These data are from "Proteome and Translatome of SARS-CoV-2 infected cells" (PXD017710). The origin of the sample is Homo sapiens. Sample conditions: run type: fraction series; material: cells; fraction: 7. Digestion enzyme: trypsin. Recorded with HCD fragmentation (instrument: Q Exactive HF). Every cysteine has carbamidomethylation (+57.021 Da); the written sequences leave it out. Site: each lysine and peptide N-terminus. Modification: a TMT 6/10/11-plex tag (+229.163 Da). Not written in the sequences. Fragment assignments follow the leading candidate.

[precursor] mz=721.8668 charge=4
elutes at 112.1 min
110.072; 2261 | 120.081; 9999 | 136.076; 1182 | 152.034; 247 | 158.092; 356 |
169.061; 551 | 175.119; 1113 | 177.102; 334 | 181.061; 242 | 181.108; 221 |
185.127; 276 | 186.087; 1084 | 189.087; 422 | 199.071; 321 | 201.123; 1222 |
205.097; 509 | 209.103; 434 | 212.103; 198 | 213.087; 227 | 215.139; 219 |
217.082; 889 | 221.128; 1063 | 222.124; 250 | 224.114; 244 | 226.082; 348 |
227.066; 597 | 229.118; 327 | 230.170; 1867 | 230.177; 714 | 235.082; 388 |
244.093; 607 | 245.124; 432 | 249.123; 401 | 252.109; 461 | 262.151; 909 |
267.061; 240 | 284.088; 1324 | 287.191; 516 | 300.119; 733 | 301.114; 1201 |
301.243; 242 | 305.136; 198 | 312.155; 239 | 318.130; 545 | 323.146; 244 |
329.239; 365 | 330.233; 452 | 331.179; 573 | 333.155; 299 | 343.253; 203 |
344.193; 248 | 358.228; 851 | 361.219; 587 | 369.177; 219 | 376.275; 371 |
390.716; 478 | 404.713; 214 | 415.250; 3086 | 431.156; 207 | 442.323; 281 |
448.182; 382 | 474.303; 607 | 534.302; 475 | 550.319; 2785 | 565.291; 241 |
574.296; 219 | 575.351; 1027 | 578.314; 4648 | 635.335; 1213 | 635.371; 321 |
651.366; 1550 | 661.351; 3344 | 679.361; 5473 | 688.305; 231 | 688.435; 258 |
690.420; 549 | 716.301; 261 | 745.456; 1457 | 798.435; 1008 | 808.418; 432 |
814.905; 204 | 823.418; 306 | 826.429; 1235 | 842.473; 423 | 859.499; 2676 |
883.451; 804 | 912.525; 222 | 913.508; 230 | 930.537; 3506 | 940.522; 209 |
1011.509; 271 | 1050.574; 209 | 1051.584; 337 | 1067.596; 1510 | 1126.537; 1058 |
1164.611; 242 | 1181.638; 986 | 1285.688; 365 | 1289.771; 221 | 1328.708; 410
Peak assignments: [(120.08, "F immonium"), (679.36, "b5"), (578.31, "b4"), (930.54, "y9"), (661.35, "b5-H2O"), (415.25, "b3"), (550.32, "a4"), (859.50, "y8"), (110.07, "H immonium"), (230.17, "tag ion"), (651.37, "a5"), (1067.60, "y10"), (745.46, "y7"), (826.43, "b6"), (201.12, "IS internal"), (301.11, "GQD internal"), (136.08, "Y immonium"), (175.12, "y1"), (186.09, "GQ internal"), (221.13, "TF-CO internal"), (1126.54, "b9"), (575.35, "y5"), (798.44, "a6"), (1181.64, "y11"), (262.15, "y2"), (217.08, "SE internal"), (358.23, "b2"), (883.45, "b7"), (300.12, "SET-H2O internal"), (244.09, "QD internal"), (474.30, "y4"), (361.22, "y3"), (318.13, "SET internal"), (287.19, "b1"), (205.10, "FG internal"), (534.30, "y10^2"), (252.11, "NH internal"), (330.23, "a2"), (209.10, "HA internal"), (808.42, "b6-H2O"), (245.12, "y2-NH3"), (842.47, "y8-NH3"), (189.09, "SE-CO internal"), (1328.71, "y12"), (249.12, "TF internal"), (448.18, "FGQD internal"), (158.09, "y1-NH3"), (177.10, "FG-CO internal"), (229.12, "DI internal"), (199.07, "SE-H2O internal"), (823.42, "y15^2"), (333.16, "FGQ internal"), (1011.51, "b8"), (688.44, "y6"), (344.19, "y3-NH3"), (224.11, "NH-CO internal"), (323.15, "NHA internal"), (1164.61, "y11-NH3"), (913.51, "y9-NH3"), (912.53, "y9-H2O"), (181.11, "HA-CO internal"), (215.14, "LT internal"), (1050.57, "y10-NH3"), (814.91, "y15-NH3^2")]
Top candidate: GAGYTFGQDISETFNHANGLTLVSR
P(correct): 99%
Calculated mass: 2883.4354 Da | Intensity explained: 85% | Bond coverage: 22 of 24 | Precursor neutral mass: 2883.438 Da | Order not shown by the fragments: S11-T13